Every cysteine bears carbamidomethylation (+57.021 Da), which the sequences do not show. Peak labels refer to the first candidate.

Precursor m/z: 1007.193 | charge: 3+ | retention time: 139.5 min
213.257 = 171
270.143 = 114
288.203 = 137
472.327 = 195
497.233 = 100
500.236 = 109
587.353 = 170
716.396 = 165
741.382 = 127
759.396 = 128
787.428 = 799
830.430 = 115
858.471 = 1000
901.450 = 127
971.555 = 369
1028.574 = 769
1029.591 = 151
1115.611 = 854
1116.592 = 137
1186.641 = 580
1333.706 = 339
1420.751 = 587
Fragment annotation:
288.203,y2
472.327,y4
587.353,y5
716.396,y6
787.428,y7
858.471,y8
971.555,y9
1028.574,y10
1115.611,y11
1186.641,y12
1333.706,y13
1420.751,y14
759.396,b7
830.430,b8
901.450,b9
270.143,b3-H2O
500.236,b5-H2O
741.382,b7-H2O
Possible peptides: {"SSLETQLAALEGGASALSFASGLAAEDALLR": "confident"}
Theoretical neutral mass: 3018.5510 Da
Matched intensity: 92%
Backbone bonds with an ion: 15 of 30
Order not shown by the fragments: S1-L7, L10-L17, A28-L29, L30-R31

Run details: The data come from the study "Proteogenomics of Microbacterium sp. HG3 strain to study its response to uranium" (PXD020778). Sample species: Microbacterium sp. Conditions of this sample: strain: HG3. Enzyme used for proteolysis: trypsin. Source instrument: Q Exactive HF.